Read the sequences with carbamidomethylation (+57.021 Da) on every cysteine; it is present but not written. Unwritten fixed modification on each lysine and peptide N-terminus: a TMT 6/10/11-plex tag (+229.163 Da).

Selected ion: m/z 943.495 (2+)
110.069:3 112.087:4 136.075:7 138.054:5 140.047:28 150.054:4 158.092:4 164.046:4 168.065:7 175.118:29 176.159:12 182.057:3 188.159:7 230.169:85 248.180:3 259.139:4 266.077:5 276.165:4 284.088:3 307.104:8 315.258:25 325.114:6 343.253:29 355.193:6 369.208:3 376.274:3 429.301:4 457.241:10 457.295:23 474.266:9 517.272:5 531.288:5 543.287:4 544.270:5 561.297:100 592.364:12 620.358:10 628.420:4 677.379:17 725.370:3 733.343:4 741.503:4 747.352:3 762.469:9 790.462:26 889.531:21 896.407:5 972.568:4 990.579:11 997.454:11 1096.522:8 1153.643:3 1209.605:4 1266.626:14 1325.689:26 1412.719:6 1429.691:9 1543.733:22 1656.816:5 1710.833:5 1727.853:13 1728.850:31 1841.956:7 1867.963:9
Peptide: INYGLVTYGDSPTTR
How sure: confident, 99%
Modified residues: only the fixed ones
Molecular formula: C81[13C]4H133N20[15N]O27
Explained intensity: 74%
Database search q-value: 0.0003
Stretches of unproven order: G9-D10, P12-T13
Fragment matches: 561.297 -> y(5), 230.169 -> whole tag, 343.253 -> b(1), 175.118 -> y(1), 1325.689 -> b(10), 790.462 -> b(5), 315.258 -> a(1), 457.295 -> b(2), 1543.733 -> y(14), 889.531 -> b(6), 677.379 -> b(4), 1266.626 -> y(12), 592.364 -> a(3), 990.579 -> b(7), 997.454 -> y(9), 620.358 -> b(3), 457.241 -> y(4)-NH3, 474.266 -> y(4), 762.469 -> a(5), 1429.691 -> y(13), 1096.522 -> y(10), 136.075 -> imm Y, 1412.719 -> b(11), 896.407 -> y(8), 544.270 -> y(5)-NH3, 543.287 -> y(5)-H2O, 733.343 -> y(7), 259.139 -> y(2)-NH3, 1209.605 -> y(11), 276.165 -> y(2), 112.087 -> imm R-NH3, 972.568 -> b(7)-H2O, 158.092 -> y(1)-NH3, 429.301 -> a(2), 1153.643 -> b(8)

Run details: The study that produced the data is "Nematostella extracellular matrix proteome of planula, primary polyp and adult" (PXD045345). The sample under study is from Nematostella vectensis. The sample: material: decellularized mesoglea (extracellular matrix). Enzyme: trypsin. The mass spectrometer used for acquisition was Q Exactive.